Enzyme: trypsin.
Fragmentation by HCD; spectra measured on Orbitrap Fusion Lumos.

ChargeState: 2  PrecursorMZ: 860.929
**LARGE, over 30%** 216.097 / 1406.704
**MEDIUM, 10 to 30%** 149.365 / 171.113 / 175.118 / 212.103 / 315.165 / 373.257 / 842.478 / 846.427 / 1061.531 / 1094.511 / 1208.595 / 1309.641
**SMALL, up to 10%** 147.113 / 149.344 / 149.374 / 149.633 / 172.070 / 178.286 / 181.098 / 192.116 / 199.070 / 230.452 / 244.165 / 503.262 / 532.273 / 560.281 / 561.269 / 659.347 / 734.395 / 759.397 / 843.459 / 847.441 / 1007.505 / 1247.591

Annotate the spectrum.
147.113: y1
532.273: y4
759.397: y6
846.427: y7
1061.531: y9
1208.595: y10
1309.641: y11
1406.704: y12
216.097: b2
315.165: b3
199.070: b2-NH3
561.269: int PTFSQ

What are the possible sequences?
TNVPTFSQSNLEQQK - 99%

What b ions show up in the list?
b2 and b3.

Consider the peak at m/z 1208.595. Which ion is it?
m/z 1208.595 is y10: the last 10 residues (FSQSNLEQQK), charge 1+.

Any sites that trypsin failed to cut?
No missed sites.

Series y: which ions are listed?
y1, y4, y6, y7, y9, y10, y11 and y12.